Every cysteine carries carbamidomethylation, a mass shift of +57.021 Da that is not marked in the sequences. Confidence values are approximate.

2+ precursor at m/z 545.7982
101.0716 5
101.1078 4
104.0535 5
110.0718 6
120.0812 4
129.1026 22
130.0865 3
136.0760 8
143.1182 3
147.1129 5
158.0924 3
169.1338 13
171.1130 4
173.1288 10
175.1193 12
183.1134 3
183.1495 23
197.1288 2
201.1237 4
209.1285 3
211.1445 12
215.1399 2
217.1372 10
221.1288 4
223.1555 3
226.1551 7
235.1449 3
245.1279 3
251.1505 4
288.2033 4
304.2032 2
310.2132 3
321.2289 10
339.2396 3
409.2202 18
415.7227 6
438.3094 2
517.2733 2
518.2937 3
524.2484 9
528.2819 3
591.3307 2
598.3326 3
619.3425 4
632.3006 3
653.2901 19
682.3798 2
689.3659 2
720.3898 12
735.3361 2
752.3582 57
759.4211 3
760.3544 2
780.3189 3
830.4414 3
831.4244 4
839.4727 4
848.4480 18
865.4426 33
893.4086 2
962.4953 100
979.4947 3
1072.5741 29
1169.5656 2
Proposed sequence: KPIVEDFSR
Est. probability: 99%
Other candidates: n/a
Molecular formula: C49H79N13O15
Error: -0.0 ppm
Cleavages seen: 7 of 8
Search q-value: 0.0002
Protein match: glutamate--tRNA ligase (Tb06.26G9.450, Q587C5)
Organism: Trypanosoma brucei
What each peak is: a1 = 101.1078 | F immonium = 120.0812 | y1-NH3 = 158.0924 | y1 = 175.1193 | b2-NH3 = 209.1285 | b4-NH3++ = 211.1445 | b2 = 226.1551 | y2-NH3 = 245.1279 | int PIV = 310.2132 | b3-H2O = 321.2289 | b3 = 339.2396 | y3 = 409.2202 | b4 = 438.3094 | y4 = 524.2484 | y5 = 653.2901 | b6 = 682.3798 | y6-NH3 = 735.3361 | y6 = 752.3582 | y7 = 865.4426 | y8 = 962.4953

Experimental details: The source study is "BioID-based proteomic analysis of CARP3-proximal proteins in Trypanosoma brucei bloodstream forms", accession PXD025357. Organism of origin: Trypanosoma brucei. The sample: material: cells; time: bloodstream form. The proteins underwent trypsin digestion. Acquisition instrument: Q Exactive. Fragment m/z values are singly charged equivalents where a charge could be assigned, and as recorded otherwise.